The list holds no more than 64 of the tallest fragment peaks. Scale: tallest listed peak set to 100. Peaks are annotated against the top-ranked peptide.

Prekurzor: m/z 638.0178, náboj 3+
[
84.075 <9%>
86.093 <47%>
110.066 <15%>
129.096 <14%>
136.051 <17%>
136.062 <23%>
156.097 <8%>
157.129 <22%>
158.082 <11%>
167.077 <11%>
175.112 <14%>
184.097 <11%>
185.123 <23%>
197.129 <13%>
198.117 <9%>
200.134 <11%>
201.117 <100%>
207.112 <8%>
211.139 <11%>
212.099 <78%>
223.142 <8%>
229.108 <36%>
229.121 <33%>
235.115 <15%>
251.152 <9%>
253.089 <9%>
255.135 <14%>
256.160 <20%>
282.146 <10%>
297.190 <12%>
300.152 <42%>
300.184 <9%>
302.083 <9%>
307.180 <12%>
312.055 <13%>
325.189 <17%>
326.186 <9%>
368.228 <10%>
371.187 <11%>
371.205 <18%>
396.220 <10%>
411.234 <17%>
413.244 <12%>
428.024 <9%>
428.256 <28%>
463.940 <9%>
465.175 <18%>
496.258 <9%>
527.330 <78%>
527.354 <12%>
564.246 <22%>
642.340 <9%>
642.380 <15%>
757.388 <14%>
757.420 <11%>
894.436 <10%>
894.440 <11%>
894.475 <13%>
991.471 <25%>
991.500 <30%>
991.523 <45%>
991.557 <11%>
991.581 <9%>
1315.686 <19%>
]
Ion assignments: 428.256 (y(4)), 527.330 (y(5)), 757.388 (y(7)), 894.440 (y(8)), 991.500 (y(9)), 496.258 (y(9)^2+), 1315.686 (y(12)), 229.121 (b(2)), 300.152 (b(3)), 413.244 (b(4)), 411.234 (y(4)-NH3), 282.146 (b(3)-H2O), 325.189 (internal IPN), 465.175 (internal PHDD), 564.246 (internal PHDDV)
Best candidate: DIALAIPNIPHDDVPVGR (prob. 99%)
Modified residues: none; Theoretical neutral mass: 1911.0214 Da; Precursor error: +5.3 ppm; Matched intensity: 30%; Backbone bonds with an ion: 9 of 17; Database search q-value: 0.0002

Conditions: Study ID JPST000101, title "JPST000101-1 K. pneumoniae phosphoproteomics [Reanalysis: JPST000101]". Species: Klebsiella pneumoniae. Conditions of this sample: extract: phosphopeptide enrichment. The protease used was trypsin. Spectrometer: TripleTOF 5600.